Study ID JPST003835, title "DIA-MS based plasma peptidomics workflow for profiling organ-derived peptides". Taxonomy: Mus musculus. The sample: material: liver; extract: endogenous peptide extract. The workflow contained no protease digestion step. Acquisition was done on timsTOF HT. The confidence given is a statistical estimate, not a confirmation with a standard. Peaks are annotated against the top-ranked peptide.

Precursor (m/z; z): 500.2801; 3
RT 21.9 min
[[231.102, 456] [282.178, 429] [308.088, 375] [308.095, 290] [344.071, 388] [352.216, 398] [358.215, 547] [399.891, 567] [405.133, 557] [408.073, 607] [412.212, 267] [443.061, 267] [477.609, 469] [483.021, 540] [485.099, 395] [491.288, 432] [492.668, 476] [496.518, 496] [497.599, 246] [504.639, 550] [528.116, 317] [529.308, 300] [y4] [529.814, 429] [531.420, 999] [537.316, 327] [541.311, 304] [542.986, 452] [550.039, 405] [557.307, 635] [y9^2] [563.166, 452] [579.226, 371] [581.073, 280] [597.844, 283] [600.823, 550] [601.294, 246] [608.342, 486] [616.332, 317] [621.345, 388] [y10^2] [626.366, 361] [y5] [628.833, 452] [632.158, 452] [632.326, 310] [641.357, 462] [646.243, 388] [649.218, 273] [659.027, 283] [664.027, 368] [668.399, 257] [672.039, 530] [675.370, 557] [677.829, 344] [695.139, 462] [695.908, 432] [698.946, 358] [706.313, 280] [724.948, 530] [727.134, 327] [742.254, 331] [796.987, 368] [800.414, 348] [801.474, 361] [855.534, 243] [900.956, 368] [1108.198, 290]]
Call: GSIKMNNKPLFLH - fairly high, 90%
Elemental formula: C68H111N19O17S | Precursor error: +3.9 ppm | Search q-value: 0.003 | Source protein: Tensin-1 (Tns1, E9Q0S6) | Location: 346-358 | Protein's organism: Mus musculus | Measured neutral mass: 1497.818 Da